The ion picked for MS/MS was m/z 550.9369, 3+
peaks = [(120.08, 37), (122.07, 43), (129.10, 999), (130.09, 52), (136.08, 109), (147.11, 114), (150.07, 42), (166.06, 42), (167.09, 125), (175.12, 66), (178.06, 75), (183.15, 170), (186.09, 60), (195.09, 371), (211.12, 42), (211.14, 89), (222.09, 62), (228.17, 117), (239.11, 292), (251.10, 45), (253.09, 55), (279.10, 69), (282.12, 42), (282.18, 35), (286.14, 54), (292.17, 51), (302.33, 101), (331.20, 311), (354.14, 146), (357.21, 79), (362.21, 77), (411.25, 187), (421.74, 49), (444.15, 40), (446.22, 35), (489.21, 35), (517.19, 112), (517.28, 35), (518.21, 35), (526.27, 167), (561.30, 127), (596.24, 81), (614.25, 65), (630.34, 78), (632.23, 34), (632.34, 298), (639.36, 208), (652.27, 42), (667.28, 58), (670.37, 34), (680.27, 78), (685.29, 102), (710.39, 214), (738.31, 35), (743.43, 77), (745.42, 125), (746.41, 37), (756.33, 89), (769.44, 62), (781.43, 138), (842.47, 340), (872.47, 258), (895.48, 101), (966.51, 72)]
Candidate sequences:
* GHSSSASAANAAIDHVR	0.99
Mods: none
Formula: C66H107N25O25
Calculated mass: 1649.7870 Da
Precursor mass error: +1.1 ppm
Matched intensity: 29%
Fragment matches:
175.12: y1
411.25: y3
526.27: y4
639.36: y5
710.39: y6
781.43: y7
895.48: y8
966.51: y9
195.09: b2
282.12: b3
614.25: b7
685.29: b8
756.33: b9
596.24: b7-H2O
667.28: b8-H2O
738.31: b9-H2O
167.09: a2
Probably mixed in: VKEILADPSK [z=2] - y1 147.11, b2 228.17, y3 331.20, b3 357.21, y4 446.22, y6 630.34, y7 743.43, b7 769.44, y8 872.47

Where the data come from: The sample comes from Giardia duodenalis assemblage B. Sample conditions: strain: WBC6; material: trophozoites; genotype: wild type (untransfected); medium: modified TYI-S-33. Protease used: trypsin. Fragmentation: HCD; instrument: Q Exactive HF.